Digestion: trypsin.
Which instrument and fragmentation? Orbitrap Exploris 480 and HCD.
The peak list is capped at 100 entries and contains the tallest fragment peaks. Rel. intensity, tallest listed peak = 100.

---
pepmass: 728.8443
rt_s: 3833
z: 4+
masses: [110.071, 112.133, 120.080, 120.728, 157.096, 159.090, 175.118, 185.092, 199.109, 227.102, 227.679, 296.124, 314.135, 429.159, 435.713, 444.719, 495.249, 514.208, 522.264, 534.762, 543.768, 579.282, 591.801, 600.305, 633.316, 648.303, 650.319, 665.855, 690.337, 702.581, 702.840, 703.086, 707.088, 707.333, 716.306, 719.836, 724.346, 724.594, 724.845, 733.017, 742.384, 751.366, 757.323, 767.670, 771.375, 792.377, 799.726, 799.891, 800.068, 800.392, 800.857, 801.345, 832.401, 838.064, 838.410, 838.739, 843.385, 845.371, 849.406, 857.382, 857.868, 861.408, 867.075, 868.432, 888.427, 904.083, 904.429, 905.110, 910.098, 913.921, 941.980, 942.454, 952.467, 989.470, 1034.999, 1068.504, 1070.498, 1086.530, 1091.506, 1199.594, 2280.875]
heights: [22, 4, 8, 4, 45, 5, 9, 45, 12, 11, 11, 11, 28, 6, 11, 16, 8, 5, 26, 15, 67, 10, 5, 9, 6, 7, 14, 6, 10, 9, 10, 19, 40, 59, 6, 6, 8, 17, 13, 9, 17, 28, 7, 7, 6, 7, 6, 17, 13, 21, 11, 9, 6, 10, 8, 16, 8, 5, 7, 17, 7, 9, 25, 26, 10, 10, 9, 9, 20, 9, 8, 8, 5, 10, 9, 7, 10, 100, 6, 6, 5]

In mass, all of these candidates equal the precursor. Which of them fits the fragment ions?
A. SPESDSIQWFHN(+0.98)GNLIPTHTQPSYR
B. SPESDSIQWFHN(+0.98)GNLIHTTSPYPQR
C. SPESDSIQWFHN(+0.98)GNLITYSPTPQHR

A, which is SPESDSIQWFHN(+0.98)GNLIPTHTQPSYR. b and y ions matched in the spectrum: 30 for A, 23 for B and 23 for C.

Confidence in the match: near certain, 98%
Annotated peaks: [(110.071, "H immonium"), (120.080, "F immonium"), (157.096, "a2"), (159.090, "W immonium"), (175.118, "y1"), (185.092, "b2"), (199.109, "PT internal"), (227.102, "PE internal"), (296.124, "b3-H2O"), (314.135, "b3"), (429.159, "PESD internal"), (435.713, "y7-H2O^2"), (444.719, "y7^2"), (495.249, "y8^2"), (522.264, "y4"), (534.762, "y9-H2O^2"), (543.768, "y9^2"), (579.282, "y15^3"), (591.801, "y10-NH3^2"), (600.305, "y10^2"), (650.319, "y5"), (690.337, "y17^3"), (707.088, "y24^4"), (707.333, "y24^4 isotope"), (716.306, "b7"), (724.346, "p-H2O^4"), (724.594, "p-NH3^4"), (724.845, "p-NH3^4 isotope"), (733.017, "y18^3"), (742.384, "y13^2"), (751.366, "y6"), (799.726, "y20^3"), (799.891, "y14^2"), (800.392, "y14^2 isotope"), (838.064, "y21^3"), (857.382, "b15^2"), (867.075, "y22^3"), (868.432, "y15^2"), (888.427, "y7"), (910.098, "y23^3"), (913.921, "b16^2"), (941.980, "y16^2"), (942.454, "y24^3"), (989.470, "y8"), (1034.999, "y17^2"), (1068.504, "y9-H2O"), (1086.530, "y9"), (1199.594, "y10")]